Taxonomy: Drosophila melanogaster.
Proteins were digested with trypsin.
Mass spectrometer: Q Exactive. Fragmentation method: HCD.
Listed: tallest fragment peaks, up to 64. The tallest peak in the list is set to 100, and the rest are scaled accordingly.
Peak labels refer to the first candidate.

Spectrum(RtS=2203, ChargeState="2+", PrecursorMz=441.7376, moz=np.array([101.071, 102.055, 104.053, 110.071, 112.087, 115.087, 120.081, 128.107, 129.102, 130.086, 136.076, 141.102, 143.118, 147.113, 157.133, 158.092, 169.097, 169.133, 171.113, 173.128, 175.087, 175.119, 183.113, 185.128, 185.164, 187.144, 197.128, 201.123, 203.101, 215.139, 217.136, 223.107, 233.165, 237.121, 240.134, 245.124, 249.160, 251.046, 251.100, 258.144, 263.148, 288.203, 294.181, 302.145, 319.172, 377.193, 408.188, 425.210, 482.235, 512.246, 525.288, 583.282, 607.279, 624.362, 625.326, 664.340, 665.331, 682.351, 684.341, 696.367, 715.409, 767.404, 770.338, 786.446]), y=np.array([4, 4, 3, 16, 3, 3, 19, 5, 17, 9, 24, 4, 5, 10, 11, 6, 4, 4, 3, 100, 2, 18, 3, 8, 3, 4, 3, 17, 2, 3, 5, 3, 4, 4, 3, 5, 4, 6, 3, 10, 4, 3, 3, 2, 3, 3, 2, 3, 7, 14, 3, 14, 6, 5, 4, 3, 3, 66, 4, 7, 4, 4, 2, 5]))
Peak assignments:
y1	175.119
y3	425.210
y4	512.246
y5	625.326
y6	682.351
b2	201.123
b3	258.144
y1-NH3	158.092
y2-NH3	245.124
y3-NH3	408.188
y6-H2O	664.340
b2-H2O	183.113
b3-H2O	240.134
a2	173.128
internal-IG-CO	143.118
internal-IG	171.113
internal-SY-CO	223.107
internal-SY	251.100
Imm-R-NH3	112.087
Imm-Y	136.076
ID: SIGLSYSR, 99%
Calculated mass: 881.4607 Da
Explained intensity: 55%
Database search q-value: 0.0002
Species: Drosophila melanogaster
Observed mass: 881.461 Da
Residues whose order the peaks leave open: S1-I2, Y6-S7